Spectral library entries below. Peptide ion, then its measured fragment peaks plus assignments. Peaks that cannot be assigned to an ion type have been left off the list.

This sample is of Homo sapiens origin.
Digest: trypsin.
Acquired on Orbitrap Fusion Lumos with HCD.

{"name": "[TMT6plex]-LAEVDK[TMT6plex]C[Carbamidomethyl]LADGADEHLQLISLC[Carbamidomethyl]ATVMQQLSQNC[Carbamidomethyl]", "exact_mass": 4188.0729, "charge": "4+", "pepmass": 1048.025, "mz": [110.071, 133.042, 179.048, 230.169, 276.064, 293.091, 388.165, 403.139, 421.149, 491.153, 508.181, 695.022, 695.356, 729.922, 732.715, 757.427, 775.402, 775.736, 787.436, 813.095, 813.431, 850.792, 851.127, 879.806, 880.134, 908.976, 909.478, 964.501, 970.844, 971.173, 973.498, 1042.029, 1098.570, 1162.599, 1163.100, 1219.143, 1219.641, 1275.684], "ab": [134, 59, 128, 82, 130, 363, 120, 79, 85, 78, 77, 259, 384, 78, 219, 162, 630, 999, 305, 436, 736, 177, 365, 99, 215, 305, 371, 74, 67, 151, 388, 185, 102, 93, 194, 65, 165, 61], "ion": ["Imm-H", "Imm-C(cam)", "y1", "tag ion", "y2-NH3", "y2", "internal-MQQ", "y3-H2O", "y3", "y4-NH3", "y4", "b15³⁺", "b15³⁺ 13C", "b9²⁺", "b16³⁺", "b5", "b17³⁺", "b17³⁺ 13C", "b10²⁺", "b18³⁺", "b18³⁺ 13C", "b19³⁺", "b19³⁺ 13C", "b20³⁺", "b20³⁺ 13C", "b13²⁺", "b13²⁺ 13C", "b14-H2O²⁺", "b22³⁺", "b22³⁺ 13C", "b14²⁺", "b15²⁺", "b16²⁺", "b17²⁺", "b17²⁺ 13C", "b18²⁺", "b18²⁺ 13C", "b19²⁺"]}
Conf.: 99%

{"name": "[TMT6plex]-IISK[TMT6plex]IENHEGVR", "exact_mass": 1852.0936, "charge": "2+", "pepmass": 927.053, "mz": [175.118, 230.169, 315.259, 331.209, 343.254, 428.345, 456.339, 460.252, 543.370, 571.877, 597.310, 628.909, 694.334, 697.432, 699.388, 711.353, 755.931, 761.952, 790.466, 839.994, 840.399, 872.630, 900.622, 918.046, 918.540, 953.477, 1013.714, 1142.750, 1228.797, 1256.803, 1310.737, 1393.847, 1397.766, 1493.833, 1510.852, 1522.889, 1678.963], "ab": [308, 587, 237, 431, 470, 47, 196, 53, 72, 35, 113, 54, 63, 152, 139, 307, 249, 166, 168, 237, 98, 69, 138, 372, 999, 147, 83, 147, 45, 129, 73, 95, 318, 66, 261, 112, 67], "ion": ["y1", "tag ion", "a1", "y3", "b1", "a2", "b2", "y4", "b3", "b6²⁺", "y5", "b7²⁺", "y6-NH3", "b8²⁺", "y10²⁺", "y6", "y11²⁺", "b9²⁺", "b10²⁺", "b11²⁺", "y7", "a4", "b4", "p-H2O²⁺", "p-NH3²⁺", "y8", "b5", "b6", "a7", "b7", "y9", "b8", "y10", "y11-NH3", "y11", "b9", "b11"]}
Conf.: 99%